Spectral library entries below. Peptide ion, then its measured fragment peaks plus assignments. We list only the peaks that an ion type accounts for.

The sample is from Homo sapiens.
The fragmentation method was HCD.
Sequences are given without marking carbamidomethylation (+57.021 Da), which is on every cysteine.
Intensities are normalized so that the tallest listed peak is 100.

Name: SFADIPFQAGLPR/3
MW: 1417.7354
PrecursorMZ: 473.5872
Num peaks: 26
120.082 58 immonium F
175.120 9 y(1)
207.114 94 a(2)
217.135 18 int PF-CO
235.110 27 b(2)
245.130 15 int PF
255.147 28 y(2)-NH3
272.174 25 y(2)
276.135 5 int FQ
306.148 6 b(3)
373.189 19 int PFQ
385.258 6 y(3)
403.162 6 b(4)-H2O
421.175 28 b(4)
434.741 7 y(8)-NH3^2+
442.281 69 y(4)
443.257 13 y(8)^2+
506.267 12 a(5)
513.318 100 y(5)
516.244 10 b(5)-H2O
534.261 26 b(5)
624.352 26 y(6)-NH3
631.312 11 b(6)
641.378 51 y(6)
788.446 12 y(7)
885.504 31 y(8)
Estimated probability: 99%

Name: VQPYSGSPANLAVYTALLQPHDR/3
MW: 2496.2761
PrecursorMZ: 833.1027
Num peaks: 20
136.076 19 immonium Y
175.120 35 y(1)
211.109 26 b(2)-NH3
228.135 28 b(2)
233.130 27 int PY-CO
261.125 11 int PY
283.142 10 int PAN
348.157 8 int PYS
492.212 9 int PYSGS
524.261 100 y(4)
634.309 9 y(5)-H2O
635.294 20 y(5)-NH3
652.320 31 y(5)
765.404 38 y(6)
878.488 24 y(7)
949.526 20 y(8)
1050.574 20 y(9)
1213.639 21 y(10)
1312.708 10 y(11)
1383.745 10 y(12)
Estimated probability: 99%

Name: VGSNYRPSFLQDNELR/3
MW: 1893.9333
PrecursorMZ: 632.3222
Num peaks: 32
120.081 7 immonium F
129.103 6 a(2)
157.098 12 b(2)
175.120 9 y(1)
288.204 17 y(2)
378.685 4 y(6)-H2O^2+
417.248 3 y(3)
504.747 4 b(9)^2+
531.290 28 y(4)
626.318 3 precursor-H2O^3+
626.650 3 precursor-NH3^3+
646.317 30 y(5)
677.341 4 b(6)
679.354 3 y(11)-NH3^2+
687.864 7 y(11)^2+
760.883 3 y(12)-NH3^2+
769.395 12 y(12)^2+
817.905 3 y(13)-NH3^2+
826.416 13 y(13)^2+
852.411 5 b(15)-NH3^2+
861.424 8 b(8)
869.931 42 y(14)^2+
887.459 7 y(7)
889.440 12 y(15)-H2O^2+
889.933 22 y(15)-NH3^2+
898.443 100 y(15)^2+
980.496 6 a(9)
991.462 5 b(9)-NH3
1008.496 12 b(9)
1093.579 3 a(10)
1121.571 8 b(10)
1218.618 9 y(10)
Estimated probability: 99%

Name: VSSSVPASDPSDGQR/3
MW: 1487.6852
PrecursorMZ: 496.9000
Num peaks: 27
159.113 9 a(2)
169.097 15 b(2)-H2O
175.119 5 y(1)
185.092 5 int PS
187.108 11 b(2)
203.066 4 int SD
238.118 7 y(4)^2+
256.129 16 b(3)-H2O
268.166 4 int VPA
330.159 61 y(6)^2+
343.161 23 b(4)-H2O
360.199 31 y(3)
371.156 39 int PASD
432.245 7 a(5)
442.229 14 b(5)-H2O
460.240 14 b(5)
475.226 17 y(4)
506.228 12 y(10)-H2O^2+
515.234 18 y(10)^2+
562.258 36 y(5)
641.299 7 y(6)-H2O
659.310 100 y(6)
774.337 6 y(7)
861.370 13 y(8)
932.403 6 y(9)
1011.450 5 y(10)-H2O
1029.459 7 y(10)
Estimated probability: 90%